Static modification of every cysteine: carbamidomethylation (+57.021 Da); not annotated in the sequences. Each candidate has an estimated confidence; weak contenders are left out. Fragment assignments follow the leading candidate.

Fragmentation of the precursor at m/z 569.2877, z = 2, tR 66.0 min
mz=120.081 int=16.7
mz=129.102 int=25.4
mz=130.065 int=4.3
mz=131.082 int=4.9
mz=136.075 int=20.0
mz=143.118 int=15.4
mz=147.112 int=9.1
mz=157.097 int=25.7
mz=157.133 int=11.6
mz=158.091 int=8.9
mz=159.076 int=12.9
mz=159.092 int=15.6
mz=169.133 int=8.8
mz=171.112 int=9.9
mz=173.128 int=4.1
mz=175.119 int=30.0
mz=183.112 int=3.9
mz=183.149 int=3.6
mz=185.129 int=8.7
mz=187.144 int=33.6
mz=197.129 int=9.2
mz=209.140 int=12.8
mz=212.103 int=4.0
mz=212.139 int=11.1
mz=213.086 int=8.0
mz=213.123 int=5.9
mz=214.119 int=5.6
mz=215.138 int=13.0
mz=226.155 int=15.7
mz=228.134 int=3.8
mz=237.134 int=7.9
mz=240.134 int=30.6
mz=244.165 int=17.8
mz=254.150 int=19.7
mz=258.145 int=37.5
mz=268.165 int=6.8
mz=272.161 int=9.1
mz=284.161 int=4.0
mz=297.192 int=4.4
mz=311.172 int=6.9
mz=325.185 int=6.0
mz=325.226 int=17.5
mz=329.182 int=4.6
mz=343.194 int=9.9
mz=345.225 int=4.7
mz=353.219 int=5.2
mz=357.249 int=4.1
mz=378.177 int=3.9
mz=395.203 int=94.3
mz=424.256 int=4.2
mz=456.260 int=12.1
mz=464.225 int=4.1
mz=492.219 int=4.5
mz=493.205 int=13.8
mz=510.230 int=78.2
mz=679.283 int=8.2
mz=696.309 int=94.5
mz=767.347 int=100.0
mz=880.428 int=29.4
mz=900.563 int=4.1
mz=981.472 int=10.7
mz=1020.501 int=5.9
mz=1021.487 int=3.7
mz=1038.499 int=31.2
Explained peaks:
175.119 → y1 +R
395.203 → y3 +GY
510.230 → y4 +N[Deamidated]
696.309 → y5 +W
767.347 → y6 +A
880.428 → y7 +L
981.472 → y8 +T
1038.499 → y9 +G
157.097 → b2 +VG
258.145 → b3 +T
158.091 → y1-NH3
378.177 → y3-NH3
492.219 → y4-H2O
493.205 → y4-NH3
679.283 → y5-NH3
240.134 → b3-H2O
353.219 → b4-H2O
424.256 → b5-H2O
129.102 → a2
131.082 → GT-CO internal
157.133 → LA-CO internal
159.076 → GT internal
185.129 → LA internal
187.144 → TL-CO internal
197.129 → TL-H2O internal
215.138 → TL internal
254.150 → GTL-H2O internal
272.161 → GTL internal
343.194 → GTLA internal
136.075 → Y immonium
159.092 → W immonium
Possible identities:
1) VGTLAWN[Deamidated]GYR (prob. 99%)
Elemental formula: C52H76N14O15; Calculated mass: 1136.5615 Da; Intensity explained: 76%; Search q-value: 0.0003; Source protein: Acyl-CoA synthetase (AMP-forming)/AMP-acid ligase II (Rmet_1863, Q1LM84); Precursor neutral mass: 1136.561 Da; Residues whose order the peaks leave open: G8-Y9

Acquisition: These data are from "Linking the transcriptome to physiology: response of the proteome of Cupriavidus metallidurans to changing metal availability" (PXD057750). Sample from Cupriavidus metallidurans CH34. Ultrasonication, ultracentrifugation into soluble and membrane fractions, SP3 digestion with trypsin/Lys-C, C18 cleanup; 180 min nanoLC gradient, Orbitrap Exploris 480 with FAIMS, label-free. Sample conditions: medium: Tris-buffered mineral salt medium with sodium gluconate. Cleavage enzyme: trypsin. Note that the data were acquired on Orbitrap Exploris 480 with HCD fragmentation.